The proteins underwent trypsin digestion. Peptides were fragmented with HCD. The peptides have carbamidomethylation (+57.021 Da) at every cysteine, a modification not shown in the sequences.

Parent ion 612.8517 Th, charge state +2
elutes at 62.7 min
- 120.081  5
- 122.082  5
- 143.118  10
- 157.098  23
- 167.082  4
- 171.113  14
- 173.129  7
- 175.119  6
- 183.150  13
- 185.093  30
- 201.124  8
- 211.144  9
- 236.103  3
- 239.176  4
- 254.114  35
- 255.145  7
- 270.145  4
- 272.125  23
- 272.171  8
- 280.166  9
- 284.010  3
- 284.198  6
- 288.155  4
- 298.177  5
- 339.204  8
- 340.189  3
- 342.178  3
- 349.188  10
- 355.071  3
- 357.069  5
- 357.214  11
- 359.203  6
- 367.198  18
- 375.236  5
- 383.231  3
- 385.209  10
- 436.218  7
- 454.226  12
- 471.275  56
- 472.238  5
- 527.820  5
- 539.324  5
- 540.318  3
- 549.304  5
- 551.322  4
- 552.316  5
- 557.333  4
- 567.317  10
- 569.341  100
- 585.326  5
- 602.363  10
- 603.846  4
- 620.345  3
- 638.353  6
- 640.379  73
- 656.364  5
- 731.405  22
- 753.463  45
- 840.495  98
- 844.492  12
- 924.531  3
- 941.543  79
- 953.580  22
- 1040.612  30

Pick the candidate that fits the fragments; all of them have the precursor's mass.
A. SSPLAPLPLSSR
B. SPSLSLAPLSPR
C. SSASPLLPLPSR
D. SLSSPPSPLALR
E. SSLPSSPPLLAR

Answer: B
Matched b and y ions by option: 7 for A, 15 for B, 4 for C, 6 for D and 7 for E.

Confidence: almost certain, 99%
Assigned peaks: 175.12 is y1, 272.17 is y2, 359.20 is y3, 569.34 is y5, 640.38 is y6, 753.46 is y7, 840.50 is y8, 953.58 is y9, 1040.61 is y10, 185.09 is b2, 272.13 is b3, 385.21 is b4, 472.24 is b5, 585.33 is b6, 656.36 is b7, 255.15 is y2-NH3, 342.18 is y3-NH3, 552.32 is y5-NH3, 167.08 is b2-H2O, 254.11 is b3-H2O, 367.20 is b4-H2O, 454.23 is b5-H2O, 567.32 is b6-H2O, 638.35 is b7-H2O, 157.10 is a2, 357.21 is a4, 557.33 is a6, 603.85 is precursor-H2O 2+, 173.13 is internal SL-CO, 183.15 is internal PL-CO, 201.12 is internal SL, 211.14 is internal PL, 270.15 is internal SLS-H2O, 280.17 is internal PSL-H2O, 288.16 is internal SLS, 298.18 is internal PSL